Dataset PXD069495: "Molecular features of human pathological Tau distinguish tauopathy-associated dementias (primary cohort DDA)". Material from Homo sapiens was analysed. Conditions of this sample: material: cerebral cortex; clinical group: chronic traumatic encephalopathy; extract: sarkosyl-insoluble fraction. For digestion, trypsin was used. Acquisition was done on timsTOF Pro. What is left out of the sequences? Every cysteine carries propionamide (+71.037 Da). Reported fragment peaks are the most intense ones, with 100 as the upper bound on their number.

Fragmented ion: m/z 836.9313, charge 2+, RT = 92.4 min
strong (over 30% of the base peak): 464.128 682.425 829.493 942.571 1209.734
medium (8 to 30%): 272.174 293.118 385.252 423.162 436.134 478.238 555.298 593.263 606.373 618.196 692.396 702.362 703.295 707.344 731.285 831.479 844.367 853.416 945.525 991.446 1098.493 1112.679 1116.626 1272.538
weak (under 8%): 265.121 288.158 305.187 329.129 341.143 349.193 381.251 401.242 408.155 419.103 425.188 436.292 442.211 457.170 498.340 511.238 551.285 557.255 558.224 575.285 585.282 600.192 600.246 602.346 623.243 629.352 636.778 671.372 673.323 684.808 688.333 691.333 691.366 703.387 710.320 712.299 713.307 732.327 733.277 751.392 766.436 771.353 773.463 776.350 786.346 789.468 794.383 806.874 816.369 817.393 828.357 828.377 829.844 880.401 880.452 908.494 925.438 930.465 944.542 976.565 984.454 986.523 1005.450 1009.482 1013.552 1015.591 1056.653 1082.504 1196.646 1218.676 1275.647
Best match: CDCPGLIFPSLLPR (confidence 99%)
Molecular formula: C75H121N19O20S2 | Share of listed intensity explained: 51% | Bond coverage: 10 of 13 | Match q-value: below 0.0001 | Taxon: Homo sapiens | Termini: one end was not made by the enzyme | Residues whose order the peaks leave open: C1-D2, P9-S10, P13-R14
Fragment matches: 272.174 = y2; 329.129 = internal CPG; 381.251 = internal PGLI; 385.252 = y3; 436.134 = a3; 442.211 = internal CPGL; 464.128 = b3; 498.340 = y4; 600.192 = b5-H2O; 618.196 = b5; 682.425 = y6; 692.396 = y12^2; 703.295 = a6; 731.285 = b6; 816.369 = a7; 829.493 = y7; 844.367 = b7; 942.571 = y8; 991.446 = b8; 1112.679 = y10; 1209.734 = y11